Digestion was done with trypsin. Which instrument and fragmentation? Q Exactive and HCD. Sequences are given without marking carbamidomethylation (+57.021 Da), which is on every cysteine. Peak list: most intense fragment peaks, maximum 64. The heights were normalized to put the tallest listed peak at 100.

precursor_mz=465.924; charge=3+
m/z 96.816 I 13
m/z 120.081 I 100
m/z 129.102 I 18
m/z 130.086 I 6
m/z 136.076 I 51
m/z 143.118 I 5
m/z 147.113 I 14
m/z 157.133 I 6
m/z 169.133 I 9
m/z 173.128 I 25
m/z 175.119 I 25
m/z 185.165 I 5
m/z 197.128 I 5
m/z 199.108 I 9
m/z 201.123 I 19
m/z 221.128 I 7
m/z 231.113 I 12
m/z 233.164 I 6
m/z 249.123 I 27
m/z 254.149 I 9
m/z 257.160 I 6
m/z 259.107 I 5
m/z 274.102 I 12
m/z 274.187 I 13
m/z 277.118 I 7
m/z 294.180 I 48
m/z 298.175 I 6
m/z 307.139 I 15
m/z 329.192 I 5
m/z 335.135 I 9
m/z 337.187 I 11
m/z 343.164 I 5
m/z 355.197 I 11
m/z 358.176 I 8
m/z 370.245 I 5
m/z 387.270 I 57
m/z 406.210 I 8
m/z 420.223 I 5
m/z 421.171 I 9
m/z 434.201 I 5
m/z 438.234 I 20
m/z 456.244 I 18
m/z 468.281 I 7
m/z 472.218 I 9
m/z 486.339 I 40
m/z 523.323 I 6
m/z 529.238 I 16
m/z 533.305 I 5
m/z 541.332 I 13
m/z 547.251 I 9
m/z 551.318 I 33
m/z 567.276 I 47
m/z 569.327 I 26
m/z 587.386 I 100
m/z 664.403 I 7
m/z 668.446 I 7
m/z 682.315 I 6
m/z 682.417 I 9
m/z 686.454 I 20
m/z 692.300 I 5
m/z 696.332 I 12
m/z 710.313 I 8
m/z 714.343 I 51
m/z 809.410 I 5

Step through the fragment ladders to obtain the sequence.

The neutral mass of the precursor (m/z 465.924, 3+) is 1394.750 Da.

y ladder, read from the C-terminal end, beginning with water plus a proton (19.018):
y1 147.113: +128.095 = K
y2 294.180: +147.067 = F
y? 567.276: +273.096 = a gap that fits C(+57.02) + L/I, or S + W (order open)
y? 714.343: +147.067 = F
Final y -> MH+: 681.41 = unidentified residues

From a start of one proton (1.007), the b ions read from the N-terminal end:
b2 199.108: +198.101 = a gap that fits P + T (order open)
b3 298.175: +99.067 = V
b4 355.197: +57.022 = G
b5 456.244: +101.047 = T
b6 569.327: +113.083 = L/I
b7 682.417: +113.090 = L/I

The steps fix [198.101 Da]VGTLLF[273.096 Da]FK, where a mass stands for residues that they leave open. Leu and Ile weigh the same, so both are written L.

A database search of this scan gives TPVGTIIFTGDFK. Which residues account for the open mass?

The gap of 198.101 is TP, calculated 198.100.
The gap of 273.096 is TGD, calculated 273.096.
The peptide's calculated mass is 1394.745 Da.

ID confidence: very high
Peak identities:
imm. F	120.081
y1-H2O	129.102
y1-NH3	130.086
y1	147.113
b2	199.108
int. PVG	254.149
int. TGD	274.102
y2	294.180
b3	298.175
b4-H2O	337.187
b4	355.197
int. FTGD	421.171
b5-H2O	438.234
b5	456.244
int. PVGTI	468.281
a6	541.332
b6-H2O	551.318
y5	567.276
b6	569.327
b7-H2O	664.403
b7	682.417
y6-H2O	696.332
y6	714.343
y7-H2O	809.410
Probable co-eluting peptide: EFVGGGYVTVLVR, charge 3, m/z 465.93; its peaks: y1 175.119, y2 274.187, b2 277.118, y3 387.270, y4 486.339, b6 547.251, y5 587.386, y6 686.454, b7 710.313